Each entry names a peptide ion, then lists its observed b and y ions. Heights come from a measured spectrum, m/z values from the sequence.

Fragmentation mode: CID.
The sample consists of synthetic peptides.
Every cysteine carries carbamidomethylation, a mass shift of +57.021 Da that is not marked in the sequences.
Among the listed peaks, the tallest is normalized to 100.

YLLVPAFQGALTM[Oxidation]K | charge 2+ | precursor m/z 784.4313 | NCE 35
Mz 277.1547 Int 11.0 b(2);
Mz 390.2387 Int 20.0 b(3);
Mz 395.1959 Int 2.0 y(3);
Mz 489.3072 Int 17.0 b(4);
Mz 508.2799 Int 1.0 y(4);
Mz 540.2813 Int 9.0 y(10)(2+);
Mz 589.8156 Int 5.0 y(11)(2+);
Mz 636.3385 Int 3.0 y(6);
Mz 646.3575 Int 2.0 y(12)(2+);
Mz 764.3971 Int 2.0 y(7);
Mz 911.4655 Int 2.0 y(8);
Mz 932.5240 Int 2.0 b(8);
Mz 982.5026 Int 1.0 y(9);
Mz 1079.5554 Int 100.0 y(10);
Mz 1173.6666 Int 2.0 b(11);
Mz 1178.6238 Int 5.0 y(11);
Mz 1291.7079 Int 2.0 y(12)

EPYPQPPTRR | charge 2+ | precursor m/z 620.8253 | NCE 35
Mz 313.6903 Int 1.0 y(5)(2+);
Mz 426.2459 Int 10.0 y(7)(2+);
Mz 507.7776 Int 5.0 y(8)(2+);
Mz 556.3040 Int 100.0 y(9)(2+);
Mz 626.3733 Int 2.0 y(5);
Mz 851.4846 Int 1.0 y(7);
Mz 1066.5316 Int 3.0 b(9)

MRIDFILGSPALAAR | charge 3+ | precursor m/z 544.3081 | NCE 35
Mz 175.1190 Int 1.5 y(1);
Mz 201.1201 Int 6.0 b(3)(2+);
Mz 246.1561 Int 3.0 y(2);
Mz 299.6872 Int 100.0 y(6)(2+);
Mz 317.1932 Int 4.5 y(3);
Mz 343.2032 Int 7.5 y(7)(2+);
Mz 371.7140 Int 4.5 y(8)(2+);
Mz 388.7098 Int 13.4 b(6)(2+);
Mz 401.2329 Int 3.0 b(3);
Mz 428.2560 Int 9.0 y(9)(2+);
Mz 430.2773 Int 7.5 y(4);
Mz 445.2519 Int 41.8 b(7)(2+);
Mz 473.7626 Int 13.4 b(8)(2+);
Mz 501.3144 Int 10.4 y(5);
Mz 516.2599 Int 13.4 b(4);
Mz 517.2786 Int 35.8 b(9)(2+);
Mz 598.3671 Int 40.3 y(6);
Mz 601.3235 Int 6.0 b(11)(2+);
Mz 657.8655 Int 7.5 b(12)(2+);
Mz 663.3283 Int 11.9 b(5);
Mz 685.3992 Int 10.4 y(7);
Mz 693.3841 Int 7.5 b(13)(2+);
Mz 728.9027 Int 3.0 b(14)(2+);
Mz 742.4206 Int 28.4 y(8);
Mz 776.4124 Int 35.8 b(6);
Mz 855.5047 Int 6.0 y(9);
Mz 889.4964 Int 13.4 b(7);
Mz 946.5179 Int 3.0 b(8);
Mz 1033.5499 Int 7.5 b(9)